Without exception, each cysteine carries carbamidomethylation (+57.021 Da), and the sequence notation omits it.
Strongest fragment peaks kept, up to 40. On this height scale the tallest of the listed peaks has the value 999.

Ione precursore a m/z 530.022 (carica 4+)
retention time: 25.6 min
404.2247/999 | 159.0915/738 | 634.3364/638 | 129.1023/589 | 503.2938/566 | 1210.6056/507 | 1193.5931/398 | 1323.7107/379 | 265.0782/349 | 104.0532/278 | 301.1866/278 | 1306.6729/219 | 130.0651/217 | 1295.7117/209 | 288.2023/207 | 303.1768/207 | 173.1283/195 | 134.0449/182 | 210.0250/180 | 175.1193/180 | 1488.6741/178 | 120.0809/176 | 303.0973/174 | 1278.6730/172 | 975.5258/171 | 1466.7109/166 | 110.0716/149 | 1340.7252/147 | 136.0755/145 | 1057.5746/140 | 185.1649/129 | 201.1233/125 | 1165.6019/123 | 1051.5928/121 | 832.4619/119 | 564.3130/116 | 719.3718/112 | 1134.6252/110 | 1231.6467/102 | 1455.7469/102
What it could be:
1. IVDHVKFEAGNLCMVTAGR, probability 0.90
Explained intensity: 55%
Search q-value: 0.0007
Protein match: 40S ribosomal protein S4 (ACA1_097000, L8GJ32)
Precursor neutral mass: 2116.059 Da
Stretches of unproven order: I1-V5, K6-N11, A17-G18
Marked peaks: 175.1193: y1+, 303.1768: y3+, 404.2247: y4+, 503.2938: y5+, 634.3364: y6+, 564.3130: b5+, 1210.6056: b11+, 1323.7107: b12+, 1193.5931: b11-NH3+, 1306.6729: b12-NH3+, 1466.7109: b13-NH3+, 185.1649: a2+, 1295.7117: a12+, 173.1283: internal-VT-CO, 201.1233: internal-VT, 104.0532: imm M, 110.0716: imm H, 120.0809: imm F

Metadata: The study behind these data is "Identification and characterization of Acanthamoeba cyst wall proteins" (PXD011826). The sample originates from Acanthamoeba castellanii str. Neff. Sample details: strain: Neff; material: purified mature cyst walls. Digest: trypsin.